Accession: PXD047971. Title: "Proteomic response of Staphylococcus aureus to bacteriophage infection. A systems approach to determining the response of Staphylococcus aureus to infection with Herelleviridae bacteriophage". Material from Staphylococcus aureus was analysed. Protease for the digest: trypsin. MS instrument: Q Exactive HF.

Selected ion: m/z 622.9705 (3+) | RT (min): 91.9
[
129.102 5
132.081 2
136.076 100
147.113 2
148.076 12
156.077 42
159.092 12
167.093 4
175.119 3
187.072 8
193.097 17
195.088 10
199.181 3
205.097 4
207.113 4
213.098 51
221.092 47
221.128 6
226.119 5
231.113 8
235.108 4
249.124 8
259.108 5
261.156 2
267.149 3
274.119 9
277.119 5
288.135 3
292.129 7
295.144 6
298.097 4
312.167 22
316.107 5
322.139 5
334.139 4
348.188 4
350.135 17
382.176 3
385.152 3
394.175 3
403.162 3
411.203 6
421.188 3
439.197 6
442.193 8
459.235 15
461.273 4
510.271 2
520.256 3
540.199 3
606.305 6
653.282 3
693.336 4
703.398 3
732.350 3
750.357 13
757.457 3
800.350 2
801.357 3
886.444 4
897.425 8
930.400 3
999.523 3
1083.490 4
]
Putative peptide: TPTDSGLEEYAEILSNK, probability 0.90
Formula: C80H127N19O32; Matched intensity: 22%; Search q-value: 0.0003; Observed mass: 1865.890 Da
Fragment ions: 129.102 [y1-H2O], 136.076 [Y immonium], 147.113 [y1], 261.156 [y2], 348.188 [y3], 461.273 [y4], 703.398 [y6], 801.357 [b8], 930.400 [b9]